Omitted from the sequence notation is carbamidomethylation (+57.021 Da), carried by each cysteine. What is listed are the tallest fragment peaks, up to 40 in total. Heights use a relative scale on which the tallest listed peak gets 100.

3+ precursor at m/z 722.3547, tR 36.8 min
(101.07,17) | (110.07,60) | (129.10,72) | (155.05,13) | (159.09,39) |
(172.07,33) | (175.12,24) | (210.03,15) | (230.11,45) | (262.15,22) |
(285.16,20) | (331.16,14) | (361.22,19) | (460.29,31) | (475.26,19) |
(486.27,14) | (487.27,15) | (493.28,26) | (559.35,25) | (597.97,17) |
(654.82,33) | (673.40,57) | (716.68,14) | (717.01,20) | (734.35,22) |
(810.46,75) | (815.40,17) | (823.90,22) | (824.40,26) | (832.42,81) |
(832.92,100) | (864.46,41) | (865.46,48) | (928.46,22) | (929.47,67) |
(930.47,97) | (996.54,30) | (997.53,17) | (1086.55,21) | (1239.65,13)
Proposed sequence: GNSDKPVNDNQWHNVVVSR - confident, 99%
Modified residues: none; Calculated monoisotopic mass: 2164.0410 Da; Precursor error: +0.6 ppm; Bonds covered: 11 of 18; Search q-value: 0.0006
Peaks accounted for: y14++ isotope at 832.92 | y14++ at 832.42 | y7 at 810.46 | Imm-H at 110.07 | y6 at 673.40 | Imm-W at 159.09 | b2 at 172.07 | y4 at 460.29 | y8 at 996.54 | y14-NH3++ isotope at 824.40 | y5 at 559.35 | y1 at 175.12 | y12++ at 734.35 | y14-NH3++ at 823.90 | y2 at 262.15 | y3 at 361.22 | Imm-Q at 101.07 | SDK internal at 331.16 | precursor-NH3+++ at 716.68 | b2-NH3 at 155.05

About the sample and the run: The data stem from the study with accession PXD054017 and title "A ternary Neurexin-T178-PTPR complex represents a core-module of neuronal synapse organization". The study's record names Mus musculus and Rattus norvegicus. Brain or neuron membrane fractions solubilized in CL-91, affinity-purified, run briefly on SDS-PAGE, lanes cut in two sections, in-gel trypsin digest; nanoLC C18, acetic acid/acetonitrile gradient, Orbitrap Elite (CID top10) or Q Exactive HF-X (HCD top25), positive mode. Proteolytic enzyme: trypsin.